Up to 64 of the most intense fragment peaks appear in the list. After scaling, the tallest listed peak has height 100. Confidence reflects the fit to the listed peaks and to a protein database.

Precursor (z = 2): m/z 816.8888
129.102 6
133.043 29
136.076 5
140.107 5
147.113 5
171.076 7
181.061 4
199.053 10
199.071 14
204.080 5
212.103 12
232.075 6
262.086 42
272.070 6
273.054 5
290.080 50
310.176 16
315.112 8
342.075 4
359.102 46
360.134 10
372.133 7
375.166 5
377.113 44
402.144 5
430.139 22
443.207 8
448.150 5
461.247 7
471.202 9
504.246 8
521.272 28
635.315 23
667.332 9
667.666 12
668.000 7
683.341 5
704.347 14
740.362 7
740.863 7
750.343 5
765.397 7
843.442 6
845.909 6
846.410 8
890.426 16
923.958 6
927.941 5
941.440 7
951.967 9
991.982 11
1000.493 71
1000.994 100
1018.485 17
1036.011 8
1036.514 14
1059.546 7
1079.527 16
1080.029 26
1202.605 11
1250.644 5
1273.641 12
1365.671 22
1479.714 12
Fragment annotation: 461.25 [y4], 704.35 [y6 +GW], 890.43 [y7 +W], 1018.49 [y8 +Q], 1202.61 [y9 +K(prop)], 1273.64 [y10 +A], 232.08 [b2 +C(cam)A], 360.13 [b3 +Q], 133.04 [a1], 204.08 [a2]
Top hit: C(cam)AQAK(prop)QWGWTQGR (prob. 75%) / something else (prob. 25%)

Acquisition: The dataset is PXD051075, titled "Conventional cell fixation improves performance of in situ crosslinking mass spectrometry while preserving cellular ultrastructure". The study's record names Escherichia coli and Homo sapiens. Sample conditions: strain: A549; material: cells; treatment: 4% formaldehyde fixation; dose: 1 mM labeling reagent; time: 30 min labeling; medium: Ham's F-12K with 10% FBS. Proteolysis was carried out with trypsin. Which instrument and fragmentation? Orbitrap Eclipse and HCD.